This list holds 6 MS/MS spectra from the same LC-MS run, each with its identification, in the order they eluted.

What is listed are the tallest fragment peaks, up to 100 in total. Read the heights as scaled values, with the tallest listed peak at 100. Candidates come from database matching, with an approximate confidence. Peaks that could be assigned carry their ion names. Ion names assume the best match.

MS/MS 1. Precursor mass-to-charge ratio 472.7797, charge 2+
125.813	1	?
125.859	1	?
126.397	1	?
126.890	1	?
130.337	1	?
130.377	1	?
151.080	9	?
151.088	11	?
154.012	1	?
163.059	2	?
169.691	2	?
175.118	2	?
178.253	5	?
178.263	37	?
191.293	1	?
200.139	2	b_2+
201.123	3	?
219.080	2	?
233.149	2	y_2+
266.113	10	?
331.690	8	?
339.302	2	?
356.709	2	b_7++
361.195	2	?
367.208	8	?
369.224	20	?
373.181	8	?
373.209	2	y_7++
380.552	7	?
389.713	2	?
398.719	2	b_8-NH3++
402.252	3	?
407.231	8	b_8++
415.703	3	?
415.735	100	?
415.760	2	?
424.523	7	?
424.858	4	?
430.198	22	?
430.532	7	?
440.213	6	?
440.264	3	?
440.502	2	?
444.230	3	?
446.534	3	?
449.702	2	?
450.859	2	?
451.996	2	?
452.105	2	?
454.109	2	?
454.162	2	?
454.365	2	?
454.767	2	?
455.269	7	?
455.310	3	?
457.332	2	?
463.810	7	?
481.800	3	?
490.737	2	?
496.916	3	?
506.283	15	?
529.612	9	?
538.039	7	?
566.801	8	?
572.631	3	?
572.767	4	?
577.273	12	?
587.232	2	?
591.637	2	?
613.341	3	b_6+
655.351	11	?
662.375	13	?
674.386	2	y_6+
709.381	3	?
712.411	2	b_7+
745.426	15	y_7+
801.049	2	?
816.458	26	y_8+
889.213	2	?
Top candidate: KAAARDVTL 90%
Precursor mass error: -0.2 ppm; Measured neutral mass: 943.545 Da
Apparently also in the isolation window: DPAGVHPPR, 2+, precursor 473.25. Ions: y_1+ (175.118) | y_3+ (369.224) | b_5+ (440.213) | y_4+ (506.283) | b_6+ (577.273) | y_6+ (662.375)

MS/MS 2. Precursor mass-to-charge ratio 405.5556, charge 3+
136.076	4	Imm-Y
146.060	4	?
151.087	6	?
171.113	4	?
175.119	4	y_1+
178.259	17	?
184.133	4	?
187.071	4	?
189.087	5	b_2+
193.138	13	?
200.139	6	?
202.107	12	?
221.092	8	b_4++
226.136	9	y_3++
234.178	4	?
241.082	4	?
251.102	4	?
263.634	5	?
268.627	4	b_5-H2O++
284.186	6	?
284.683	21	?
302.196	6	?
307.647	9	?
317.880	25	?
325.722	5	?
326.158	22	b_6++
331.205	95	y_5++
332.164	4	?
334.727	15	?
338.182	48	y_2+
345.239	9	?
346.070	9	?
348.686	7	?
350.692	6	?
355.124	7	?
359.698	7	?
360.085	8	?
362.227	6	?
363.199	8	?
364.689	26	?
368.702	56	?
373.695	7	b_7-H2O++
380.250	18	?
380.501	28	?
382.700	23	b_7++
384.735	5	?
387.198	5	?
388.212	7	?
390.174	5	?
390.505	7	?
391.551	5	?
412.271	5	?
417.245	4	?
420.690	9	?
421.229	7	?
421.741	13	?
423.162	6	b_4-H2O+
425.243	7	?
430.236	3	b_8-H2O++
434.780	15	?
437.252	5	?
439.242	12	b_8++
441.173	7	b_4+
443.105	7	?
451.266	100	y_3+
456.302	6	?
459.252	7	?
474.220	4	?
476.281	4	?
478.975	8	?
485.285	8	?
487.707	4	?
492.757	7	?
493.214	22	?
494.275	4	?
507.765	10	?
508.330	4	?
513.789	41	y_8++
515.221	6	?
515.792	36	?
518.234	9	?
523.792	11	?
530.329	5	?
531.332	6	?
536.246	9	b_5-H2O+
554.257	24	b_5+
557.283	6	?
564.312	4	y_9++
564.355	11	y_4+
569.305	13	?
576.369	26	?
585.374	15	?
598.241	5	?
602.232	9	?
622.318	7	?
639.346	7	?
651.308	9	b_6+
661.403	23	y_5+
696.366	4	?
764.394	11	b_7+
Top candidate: STDHIPILYR 99%
Precursor mass error: -0.5 ppm; Measured neutral mass: 1213.645 Da

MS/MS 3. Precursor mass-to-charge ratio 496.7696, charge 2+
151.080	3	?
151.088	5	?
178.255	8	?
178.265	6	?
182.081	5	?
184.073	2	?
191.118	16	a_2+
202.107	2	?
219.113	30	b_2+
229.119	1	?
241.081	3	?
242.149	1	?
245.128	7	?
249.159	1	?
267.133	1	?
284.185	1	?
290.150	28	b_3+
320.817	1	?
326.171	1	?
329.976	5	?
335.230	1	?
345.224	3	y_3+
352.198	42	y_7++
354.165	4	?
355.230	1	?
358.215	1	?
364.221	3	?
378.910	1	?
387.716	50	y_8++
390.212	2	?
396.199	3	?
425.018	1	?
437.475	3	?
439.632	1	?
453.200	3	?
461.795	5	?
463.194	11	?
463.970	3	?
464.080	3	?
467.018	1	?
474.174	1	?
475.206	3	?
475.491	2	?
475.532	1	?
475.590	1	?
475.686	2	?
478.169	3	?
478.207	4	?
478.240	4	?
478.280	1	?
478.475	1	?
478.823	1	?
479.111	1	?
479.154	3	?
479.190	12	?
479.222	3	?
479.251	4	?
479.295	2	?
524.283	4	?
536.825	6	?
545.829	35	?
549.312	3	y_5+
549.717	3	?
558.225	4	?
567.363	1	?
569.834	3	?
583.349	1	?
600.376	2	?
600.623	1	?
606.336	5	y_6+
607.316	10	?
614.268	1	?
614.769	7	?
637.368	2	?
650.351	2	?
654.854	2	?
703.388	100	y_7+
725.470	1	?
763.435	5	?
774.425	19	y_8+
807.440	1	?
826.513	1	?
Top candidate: FAAPGGFLGR 98%
Precursor mass error: +0.7 ppm; Measured neutral mass: 991.525 Da

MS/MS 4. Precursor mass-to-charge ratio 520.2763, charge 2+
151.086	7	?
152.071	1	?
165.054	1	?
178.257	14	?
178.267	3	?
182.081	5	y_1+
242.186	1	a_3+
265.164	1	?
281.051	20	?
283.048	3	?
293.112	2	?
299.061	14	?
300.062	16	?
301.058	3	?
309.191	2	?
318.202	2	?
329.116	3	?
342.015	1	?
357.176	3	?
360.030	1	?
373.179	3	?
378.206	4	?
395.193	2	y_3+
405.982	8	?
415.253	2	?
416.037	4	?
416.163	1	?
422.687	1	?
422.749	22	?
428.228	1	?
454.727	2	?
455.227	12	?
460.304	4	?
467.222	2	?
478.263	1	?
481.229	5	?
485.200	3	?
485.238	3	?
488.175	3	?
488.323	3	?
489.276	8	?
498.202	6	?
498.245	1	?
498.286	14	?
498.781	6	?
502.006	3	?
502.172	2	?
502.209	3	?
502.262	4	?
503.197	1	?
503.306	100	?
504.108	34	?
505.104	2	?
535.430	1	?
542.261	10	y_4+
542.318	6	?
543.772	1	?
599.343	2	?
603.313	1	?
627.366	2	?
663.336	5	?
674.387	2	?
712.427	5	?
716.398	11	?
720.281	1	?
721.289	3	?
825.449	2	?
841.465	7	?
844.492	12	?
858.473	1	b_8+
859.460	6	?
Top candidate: AVVEVFVNY 90%
Precursor mass error: -0.5 ppm; Measured neutral mass: 1038.538 Da

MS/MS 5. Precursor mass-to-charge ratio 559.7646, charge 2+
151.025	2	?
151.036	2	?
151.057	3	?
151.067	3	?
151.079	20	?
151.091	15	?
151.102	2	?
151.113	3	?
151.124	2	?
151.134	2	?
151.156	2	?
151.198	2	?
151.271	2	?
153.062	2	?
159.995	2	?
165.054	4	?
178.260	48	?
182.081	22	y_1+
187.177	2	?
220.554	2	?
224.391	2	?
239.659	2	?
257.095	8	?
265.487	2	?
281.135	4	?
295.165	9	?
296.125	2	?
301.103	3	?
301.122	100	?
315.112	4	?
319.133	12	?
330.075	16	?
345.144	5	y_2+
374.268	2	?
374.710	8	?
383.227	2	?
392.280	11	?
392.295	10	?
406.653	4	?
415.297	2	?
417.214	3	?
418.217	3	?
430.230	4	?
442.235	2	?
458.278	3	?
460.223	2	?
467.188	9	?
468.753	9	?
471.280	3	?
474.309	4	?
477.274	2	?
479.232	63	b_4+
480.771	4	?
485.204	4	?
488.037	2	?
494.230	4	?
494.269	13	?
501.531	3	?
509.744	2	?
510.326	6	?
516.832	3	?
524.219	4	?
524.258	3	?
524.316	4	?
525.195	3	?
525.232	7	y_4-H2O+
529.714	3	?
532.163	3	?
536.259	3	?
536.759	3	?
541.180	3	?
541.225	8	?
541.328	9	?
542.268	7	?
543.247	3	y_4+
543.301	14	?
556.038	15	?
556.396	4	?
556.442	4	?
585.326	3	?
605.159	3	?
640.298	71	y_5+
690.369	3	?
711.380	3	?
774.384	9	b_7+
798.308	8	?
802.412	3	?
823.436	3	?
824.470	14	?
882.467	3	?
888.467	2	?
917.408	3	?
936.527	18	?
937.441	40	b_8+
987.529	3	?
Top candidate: ALFM[Oxidation]PPTYY 98%
Precursor mass error: -0.7 ppm; Measured neutral mass: 1117.515 Da

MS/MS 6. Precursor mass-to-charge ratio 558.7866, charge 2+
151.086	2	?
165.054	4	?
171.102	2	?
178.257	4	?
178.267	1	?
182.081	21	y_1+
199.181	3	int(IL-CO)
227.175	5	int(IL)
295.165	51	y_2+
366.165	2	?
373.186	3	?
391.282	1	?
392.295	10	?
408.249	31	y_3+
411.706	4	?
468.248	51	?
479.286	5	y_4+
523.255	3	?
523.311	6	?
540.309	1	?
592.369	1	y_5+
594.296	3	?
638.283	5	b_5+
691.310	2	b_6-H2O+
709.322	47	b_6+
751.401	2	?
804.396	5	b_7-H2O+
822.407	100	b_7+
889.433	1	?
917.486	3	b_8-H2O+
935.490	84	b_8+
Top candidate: M[Oxidation]FTELAILY 99%
Precursor mass error: +1.2 ppm; Measured neutral mass: 1115.559 Da

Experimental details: The biological material was derived from Homo sapiens. Sample details: material: brain tumor tissue; clinical group: medulloblastoma; extract: HLA class I immunoprecipitation (W6/32). No enzymatic digestion preceded the measurement of these peptides. Peptides were fragmented with CID and the spectra were recorded on Orbitrap Fusion Lumos.